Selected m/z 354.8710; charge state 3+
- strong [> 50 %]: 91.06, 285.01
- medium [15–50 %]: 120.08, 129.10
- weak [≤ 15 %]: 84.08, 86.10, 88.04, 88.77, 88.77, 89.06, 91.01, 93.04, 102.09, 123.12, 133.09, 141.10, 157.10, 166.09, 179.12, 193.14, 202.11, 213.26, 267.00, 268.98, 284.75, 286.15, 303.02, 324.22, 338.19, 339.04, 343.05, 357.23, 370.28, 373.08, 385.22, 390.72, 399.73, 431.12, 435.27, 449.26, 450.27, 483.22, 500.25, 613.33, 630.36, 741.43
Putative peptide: REVDIKGVF - very strong, 99%
PTMs: none
Elemental formula: C48H79N13O14
Precursor mass error: +4.0 ppm
Backbone bonds with an ion: 7 of 8
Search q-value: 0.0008
Measured neutral mass: 1061.591 Da
Fragment annotation: 120.08 immonium F, 166.09 y_1, 500.25 b_4, 84.08 immonium K-NH3, 86.10 immonium L/I, 286.15 b_2, 390.72 b_7-H2O²⁺, 399.73 b_7²⁺, 88.04 immonium D, 385.22 b_3, 450.27 y_4, 613.33 b_5, 357.23 a_3, 741.43 b_6, 449.26 b_8²⁺, 483.22 b_4-NH3

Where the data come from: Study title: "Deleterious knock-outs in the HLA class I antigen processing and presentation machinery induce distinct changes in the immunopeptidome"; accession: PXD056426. The sample derives from Homo sapiens. Recorded for this sample: strain: HAP1; material: cultured cells; extract: HLA class I immunopeptides (W6/32 immunoprecipitation). Measurement was carried out with no protease digestion. Instrument used: Q Exactive HF. Fragmentation used: HCD.